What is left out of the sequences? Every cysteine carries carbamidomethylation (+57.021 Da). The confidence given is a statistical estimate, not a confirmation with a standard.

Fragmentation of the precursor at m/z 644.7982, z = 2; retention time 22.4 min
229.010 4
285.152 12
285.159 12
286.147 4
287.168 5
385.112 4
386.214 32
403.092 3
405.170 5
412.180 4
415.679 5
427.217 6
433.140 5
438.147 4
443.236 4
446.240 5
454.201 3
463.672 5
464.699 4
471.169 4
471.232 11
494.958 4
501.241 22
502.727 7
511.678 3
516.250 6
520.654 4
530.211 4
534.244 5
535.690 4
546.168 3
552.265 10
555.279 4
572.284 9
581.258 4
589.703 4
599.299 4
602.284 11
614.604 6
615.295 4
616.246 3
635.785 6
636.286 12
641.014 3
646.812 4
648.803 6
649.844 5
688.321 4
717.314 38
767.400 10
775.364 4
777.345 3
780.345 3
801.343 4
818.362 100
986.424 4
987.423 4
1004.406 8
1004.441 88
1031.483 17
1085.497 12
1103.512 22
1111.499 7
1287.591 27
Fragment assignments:
y3 +PNR	386.214
y4 +D	501.241
y5 +T	602.284
y6 +D	717.314
y7 +T	818.362
y8 +W	1004.441
y8^2+	502.727
y9 +V	1103.512
y9^2+	552.265
b3 +ANV	285.159
b4 +W	471.232
b5 +T	572.284
y7-17	801.343
y8-18	986.424
y8-17	987.423
y9-18	1085.497
b4-17	454.201
a4	443.236
parent-18^2+	635.785
parent-17^2+	636.286
Peptide matches:
1. ANVWTDTDPNR 99%
Precursor error: -2.0 ppm
Bonds covered: 7 of 10
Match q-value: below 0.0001
Organism: Caulobacter vibrioides
Observed mass: 1287.582 Da
Residues whose order the peaks leave open: A1-N2, P9-R11

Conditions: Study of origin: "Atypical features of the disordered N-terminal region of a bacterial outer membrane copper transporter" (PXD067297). The material is from Caulobacter vibrioides NA1000. Sample conditions: strain: NA1000; medium: PYE. The sample was digested using trypsin. What were the spectra measured on? timsTOF Pro.